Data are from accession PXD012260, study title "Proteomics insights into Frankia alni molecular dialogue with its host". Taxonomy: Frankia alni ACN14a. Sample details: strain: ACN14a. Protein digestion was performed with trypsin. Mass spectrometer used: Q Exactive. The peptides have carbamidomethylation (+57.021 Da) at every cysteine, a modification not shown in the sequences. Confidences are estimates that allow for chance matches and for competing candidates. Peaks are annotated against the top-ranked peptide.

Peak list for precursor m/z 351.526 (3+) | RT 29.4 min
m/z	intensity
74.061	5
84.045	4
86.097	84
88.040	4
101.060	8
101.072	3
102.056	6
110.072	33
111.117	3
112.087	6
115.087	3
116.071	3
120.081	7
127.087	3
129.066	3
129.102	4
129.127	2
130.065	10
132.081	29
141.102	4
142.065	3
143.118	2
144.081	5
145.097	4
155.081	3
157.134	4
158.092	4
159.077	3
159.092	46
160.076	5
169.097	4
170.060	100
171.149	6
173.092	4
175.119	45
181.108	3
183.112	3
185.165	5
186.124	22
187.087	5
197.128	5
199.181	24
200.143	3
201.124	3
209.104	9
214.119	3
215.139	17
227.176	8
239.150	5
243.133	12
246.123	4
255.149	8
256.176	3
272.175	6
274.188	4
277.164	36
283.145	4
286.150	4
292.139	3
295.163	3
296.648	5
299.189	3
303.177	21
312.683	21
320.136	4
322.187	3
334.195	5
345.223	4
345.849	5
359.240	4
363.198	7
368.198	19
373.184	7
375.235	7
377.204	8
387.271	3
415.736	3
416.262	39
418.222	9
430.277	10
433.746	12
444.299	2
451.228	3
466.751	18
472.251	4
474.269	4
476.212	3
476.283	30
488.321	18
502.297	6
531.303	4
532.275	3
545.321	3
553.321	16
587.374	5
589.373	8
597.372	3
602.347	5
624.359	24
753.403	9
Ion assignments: 84.045: E-H2O immonium, 86.097: L/I immonium, 101.072: Q immonium, 102.056: E immonium, 110.072: H immonium, 112.087: R-NH3 immonium, 158.092: y_1-NH3, 159.092: W immonium, 175.119: y_1, 181.108: internal AH-CO, 209.104: internal AH, 215.139: internal LE-CO, 243.133: internal LE, 272.175: a_2, 277.164: y_4++, 286.150: y_2-NH3, 303.177: y_2, 312.683: y_5++, 322.187: internal AHL, 345.849: parent-NH3+++, 368.198: y_6-H2O++, 377.204: y_6++, 416.262: y_3, 433.746: y_7++, 451.228: internal LEAH, 553.321: y_4, 624.359: y_5, 753.403: y_6
Putative peptide: WLEAHLQR
How sure: 0.99
Elemental formula: C48H73N15O12 | Theoretical neutral mass: 1051.5563 Da | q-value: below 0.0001 | Measured neutral mass: 1051.556 Da